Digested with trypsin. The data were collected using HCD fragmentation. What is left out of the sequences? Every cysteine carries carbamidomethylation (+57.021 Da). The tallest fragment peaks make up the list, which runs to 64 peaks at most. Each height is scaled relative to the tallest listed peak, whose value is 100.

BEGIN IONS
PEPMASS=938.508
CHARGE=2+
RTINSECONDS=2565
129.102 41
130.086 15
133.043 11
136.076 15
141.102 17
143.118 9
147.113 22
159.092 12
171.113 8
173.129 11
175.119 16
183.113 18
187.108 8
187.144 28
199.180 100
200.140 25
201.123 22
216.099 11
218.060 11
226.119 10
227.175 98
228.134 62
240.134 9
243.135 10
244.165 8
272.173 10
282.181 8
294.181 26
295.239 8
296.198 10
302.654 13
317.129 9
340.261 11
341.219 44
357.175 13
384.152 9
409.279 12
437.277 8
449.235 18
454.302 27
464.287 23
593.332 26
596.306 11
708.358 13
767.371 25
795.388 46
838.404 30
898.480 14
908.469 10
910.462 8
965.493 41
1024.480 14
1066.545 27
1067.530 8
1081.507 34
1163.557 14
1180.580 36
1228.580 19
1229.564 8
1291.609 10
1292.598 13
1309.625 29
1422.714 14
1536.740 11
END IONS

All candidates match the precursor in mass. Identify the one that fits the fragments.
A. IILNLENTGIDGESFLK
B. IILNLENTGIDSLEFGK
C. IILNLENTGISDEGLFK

The answer is C, IILNLENTGISDEGLFK.

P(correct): 99%
Annotation: a2 199.180; b2 227.175; int LN 228.134; y7 795.388; int ILN 341.219; y9 965.493; y1-H2O 129.102; y11 1180.580; y12 1309.625; b4 454.302; y10 1066.545; y5 593.332; y2 294.181; int LN-CO 200.140; y4 464.287; y1 147.113; int IS 201.123; int IS-H2O 183.113; y1-NH3 130.086; y11-NH3 1163.557; y13 1422.714; y6 708.358; y12-NH3 1292.598; int NLE 357.175; int NT 216.099; y14 1536.740; int IS-CO 173.129; b3 340.261; y8 908.469; y12-H2O 1291.609; int LE 243.135; int GI-CO 143.118; b4-NH3 437.277; int GI 171.113